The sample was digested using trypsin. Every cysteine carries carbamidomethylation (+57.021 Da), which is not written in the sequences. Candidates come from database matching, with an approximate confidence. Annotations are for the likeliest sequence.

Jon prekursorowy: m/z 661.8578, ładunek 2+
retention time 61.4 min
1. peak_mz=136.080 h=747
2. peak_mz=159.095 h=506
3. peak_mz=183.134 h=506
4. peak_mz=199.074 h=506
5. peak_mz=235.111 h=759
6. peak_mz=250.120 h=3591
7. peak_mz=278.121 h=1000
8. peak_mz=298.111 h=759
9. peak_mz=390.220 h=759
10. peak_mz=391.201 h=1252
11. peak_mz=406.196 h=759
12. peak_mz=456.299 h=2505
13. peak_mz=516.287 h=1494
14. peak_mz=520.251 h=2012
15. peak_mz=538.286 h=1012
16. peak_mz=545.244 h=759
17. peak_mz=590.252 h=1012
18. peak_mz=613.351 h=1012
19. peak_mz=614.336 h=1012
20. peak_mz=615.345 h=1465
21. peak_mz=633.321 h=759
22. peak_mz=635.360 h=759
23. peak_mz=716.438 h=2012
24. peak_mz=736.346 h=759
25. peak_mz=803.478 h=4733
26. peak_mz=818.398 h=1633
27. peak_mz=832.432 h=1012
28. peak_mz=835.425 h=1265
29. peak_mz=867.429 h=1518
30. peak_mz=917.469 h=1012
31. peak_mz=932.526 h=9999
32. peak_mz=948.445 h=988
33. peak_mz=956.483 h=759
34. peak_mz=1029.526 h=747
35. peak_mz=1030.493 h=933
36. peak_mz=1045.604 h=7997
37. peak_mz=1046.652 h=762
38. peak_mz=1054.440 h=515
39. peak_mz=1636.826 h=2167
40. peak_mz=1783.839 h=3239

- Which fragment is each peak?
  - 456.299: y4
- 716.438: y6
- 803.478: y7
- 932.526: y8
- 1045.604: y9
- 391.201: b3
- 867.429: b7
- 590.252: b5-NH3
- 250.120: a2
- 235.111: internal-SF
- 406.196: internal-YIE

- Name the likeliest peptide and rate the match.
  1. NYIESFLPALR (99%)

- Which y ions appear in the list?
  y4, y6, y7, y8 and y9.

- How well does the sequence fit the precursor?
  The theoretical m/z is 661.8588, which gives an error of -1.5 ppm.